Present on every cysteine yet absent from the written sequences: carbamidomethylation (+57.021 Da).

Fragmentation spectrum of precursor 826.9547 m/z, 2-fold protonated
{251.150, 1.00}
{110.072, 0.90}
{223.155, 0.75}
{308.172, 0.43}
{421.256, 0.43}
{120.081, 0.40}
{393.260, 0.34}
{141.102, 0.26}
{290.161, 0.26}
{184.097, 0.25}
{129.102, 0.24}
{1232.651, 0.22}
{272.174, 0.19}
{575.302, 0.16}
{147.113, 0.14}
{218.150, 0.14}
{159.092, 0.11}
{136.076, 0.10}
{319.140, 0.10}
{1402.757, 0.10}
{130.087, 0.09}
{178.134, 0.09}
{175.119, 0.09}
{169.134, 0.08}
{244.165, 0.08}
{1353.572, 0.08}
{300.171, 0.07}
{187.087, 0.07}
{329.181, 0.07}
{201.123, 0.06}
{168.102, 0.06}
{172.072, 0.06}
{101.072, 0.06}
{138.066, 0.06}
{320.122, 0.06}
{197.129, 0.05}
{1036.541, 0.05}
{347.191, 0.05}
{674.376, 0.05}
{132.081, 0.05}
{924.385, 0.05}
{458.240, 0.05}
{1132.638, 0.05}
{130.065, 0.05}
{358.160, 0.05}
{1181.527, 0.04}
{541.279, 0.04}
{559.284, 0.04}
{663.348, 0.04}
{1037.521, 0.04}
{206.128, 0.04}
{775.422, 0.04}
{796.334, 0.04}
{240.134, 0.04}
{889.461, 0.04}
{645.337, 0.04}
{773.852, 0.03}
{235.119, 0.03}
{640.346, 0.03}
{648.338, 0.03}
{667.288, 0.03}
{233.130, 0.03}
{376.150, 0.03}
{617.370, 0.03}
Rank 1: HLGLPVFNTVK[Succinyl]EAK (99%)
Calculated monoisotopic mass: 1651.8934 Da
Organism: Mus musculus
Observed mass: 1651.895 Da
What each peak is:
147.113  y1 +K
218.150  y2 +A
347.191  y3 +E
575.302  y4 +K[Succinyl]
674.376  y5 +V
775.422  y6 +T
889.461  y7 +N
1232.651  y10 +PVF
1402.757  y12 +GL
251.150  b2 +HL
308.172  b3 +G
421.256  b4 +L
129.102  y1-18
130.087  y1-17
201.123  y2-17
329.181  y3-18
290.161  b3-18
223.155  a2
393.260  a4
169.134  internal PV-28
197.129  internal PV
358.160  internal K[Succinyl]E
458.240  internal PVFN
559.284  internal PVFNT
110.072  Imm-H
120.081  Imm-F

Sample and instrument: Material from Mus musculus was analysed. Experimental condition: strain: C57BL/6; material: brain tissue; treatment: sham (saline injection); time: 3 days after surgery; extract: succinyllysine-enriched peptides. Digestion was done with trypsin. The instrument in this experiment was Q Exactive HF; ions were fragmented by HCD.